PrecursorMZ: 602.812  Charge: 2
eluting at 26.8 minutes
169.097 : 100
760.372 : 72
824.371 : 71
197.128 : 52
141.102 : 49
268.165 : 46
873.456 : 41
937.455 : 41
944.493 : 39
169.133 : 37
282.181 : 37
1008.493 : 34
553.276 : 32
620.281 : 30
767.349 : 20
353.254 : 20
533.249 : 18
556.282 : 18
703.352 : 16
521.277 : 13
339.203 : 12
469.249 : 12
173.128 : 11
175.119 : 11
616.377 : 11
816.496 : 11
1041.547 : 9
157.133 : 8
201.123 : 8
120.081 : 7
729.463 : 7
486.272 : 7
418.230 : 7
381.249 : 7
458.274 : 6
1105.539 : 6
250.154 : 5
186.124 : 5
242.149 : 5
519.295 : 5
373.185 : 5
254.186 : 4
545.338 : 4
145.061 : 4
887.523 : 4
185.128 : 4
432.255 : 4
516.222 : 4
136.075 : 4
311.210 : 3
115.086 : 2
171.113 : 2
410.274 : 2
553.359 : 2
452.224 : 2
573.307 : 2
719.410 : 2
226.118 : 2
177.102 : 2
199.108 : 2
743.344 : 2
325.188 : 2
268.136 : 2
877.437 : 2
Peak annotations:
175.119 → y1+
533.249 → y4+
620.281 → y5+
767.349 → y6+
824.371 → y7+
937.455 → y8+
1008.493 → y9+
1105.539 → y10+
553.276 → y10++
197.128 → b2+
268.165 → b3+
381.249 → b4+
469.249 → y4-CH4SO+
516.222 → y4-NH3+
556.282 → y5-CH4SO+
703.352 → y6-CH4SO+
760.372 → y7-CH4SO+
873.456 → y8-CH4SO+
944.493 → y9-CH4SO+
1041.547 → y10-CH4SO+
521.277 → y10-CH4SO++
250.154 → b3-H2O+
169.133 → a2+
353.254 → a4+
141.102 → internal PA-CO
157.133 → internal AL-CO
169.097 → internal PA
171.113 → internal LG
185.128 → internal AL
242.149 → internal ALG
282.181 → internal PAL
339.203 → internal PALG
486.272 → internal PALGF
120.081 → imm(F)
Matches:
1. VPALGFSPM[Oxidation]NR (prob. 99%)
Modifications: oxidation on M9; Molecular formula: C53H85N15O15S; Calculated mass: 1203.6070 Da; Intensity explained: 88%; Stretches of unproven order: P8-N10

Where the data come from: The sample derives from Homo sapiens. Conditions of this sample: material: urine; clinical group: healthy; extract: protein fraction (ultrafiltration retentate, digested); fraction: fraction 3-5; method: LC-MS/MS, Q Exactive. These are HCD spectra.